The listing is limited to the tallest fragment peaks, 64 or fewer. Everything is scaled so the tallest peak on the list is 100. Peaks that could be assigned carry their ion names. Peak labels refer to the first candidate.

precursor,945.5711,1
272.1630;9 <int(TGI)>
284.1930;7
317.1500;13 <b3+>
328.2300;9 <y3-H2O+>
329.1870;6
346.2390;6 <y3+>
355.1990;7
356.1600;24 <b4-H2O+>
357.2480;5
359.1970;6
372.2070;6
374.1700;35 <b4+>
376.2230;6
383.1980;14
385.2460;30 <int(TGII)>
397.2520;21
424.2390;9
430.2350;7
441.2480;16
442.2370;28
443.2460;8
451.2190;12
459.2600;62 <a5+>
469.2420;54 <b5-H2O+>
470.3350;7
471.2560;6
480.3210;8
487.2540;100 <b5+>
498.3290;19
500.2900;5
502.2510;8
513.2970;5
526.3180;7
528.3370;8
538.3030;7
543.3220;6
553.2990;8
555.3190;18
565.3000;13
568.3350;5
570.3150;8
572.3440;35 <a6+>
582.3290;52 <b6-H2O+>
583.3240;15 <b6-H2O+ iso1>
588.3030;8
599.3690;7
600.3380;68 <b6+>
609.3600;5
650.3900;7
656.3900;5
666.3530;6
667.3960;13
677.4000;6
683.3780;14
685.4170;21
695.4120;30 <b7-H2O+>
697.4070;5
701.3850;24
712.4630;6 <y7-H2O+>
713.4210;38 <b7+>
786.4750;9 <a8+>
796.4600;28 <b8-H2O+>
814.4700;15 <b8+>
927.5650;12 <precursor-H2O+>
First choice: SQTGIILTL (fairly confident)
Mods: none
Monoisotopic mass: 944.5542 Da
Precursor error: +10.1 ppm
Intensity explained: 61%
Protein: Plasma membrane calcium-transporting ATPase 4 (ATP2B4, P23634)
Location: 278-286
Protein's organism: Homo sapiens
Measured neutral mass: 944.564 Da
Stretches of unproven order: S1-T3

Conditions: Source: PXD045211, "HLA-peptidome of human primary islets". Derived from Homo sapiens. Sample conditions: material: pancreatic islets; clinical group: non-diabetic donor; treatment: none (untreated); extract: HLA class I-bound peptides (W6/32 immunoprecipitation). Undigested sample; no protease applied. For these measurements the instrument was timsTOF SCP.